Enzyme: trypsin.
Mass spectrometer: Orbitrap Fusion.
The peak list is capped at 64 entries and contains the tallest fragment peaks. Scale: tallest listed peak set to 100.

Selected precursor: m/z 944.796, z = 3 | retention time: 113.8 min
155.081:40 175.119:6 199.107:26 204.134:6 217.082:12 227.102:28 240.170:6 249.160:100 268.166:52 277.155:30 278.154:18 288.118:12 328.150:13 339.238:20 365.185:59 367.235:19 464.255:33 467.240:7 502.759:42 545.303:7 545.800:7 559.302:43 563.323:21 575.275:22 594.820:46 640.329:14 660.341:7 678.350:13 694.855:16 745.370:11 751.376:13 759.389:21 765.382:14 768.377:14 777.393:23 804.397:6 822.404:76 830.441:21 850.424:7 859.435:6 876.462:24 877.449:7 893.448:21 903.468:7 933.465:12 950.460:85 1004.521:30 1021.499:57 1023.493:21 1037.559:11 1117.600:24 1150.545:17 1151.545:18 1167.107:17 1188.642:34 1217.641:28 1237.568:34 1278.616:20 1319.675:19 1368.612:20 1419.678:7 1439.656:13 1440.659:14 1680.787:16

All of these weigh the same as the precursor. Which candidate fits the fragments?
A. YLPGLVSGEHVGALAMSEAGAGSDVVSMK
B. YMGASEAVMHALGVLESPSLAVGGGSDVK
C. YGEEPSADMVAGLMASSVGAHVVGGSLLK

A (YLPGLVSGEHVGALAMSEAGAGSDVVSMK).

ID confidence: fairly high
Annotation:
m/z 155.081: PG internal
m/z 217.082: SE internal
m/z 249.160: a2
m/z 268.166: LPG internal
m/z 277.155: b2
m/z 278.154: y2
m/z 288.118: SEA internal
m/z 365.185: y3
m/z 367.235: PGLV internal
m/z 464.255: y4
m/z 563.323: y5
m/z 660.341: y6-H2O
m/z 678.350: y6
m/z 765.382: y7
m/z 804.397: y8-H2O
m/z 822.404: y8
m/z 893.448: y9
m/z 950.460: y10
m/z 1021.499: y11
m/z 1023.493: y21^2
m/z 1150.545: y12
m/z 1151.545: y12 isotope
m/z 1237.568: y13
m/z 1278.616: y27^2
m/z 1368.612: y14
m/z 1439.656: y15
m/z 1440.659: y15 isotope
m/z 1680.787: y18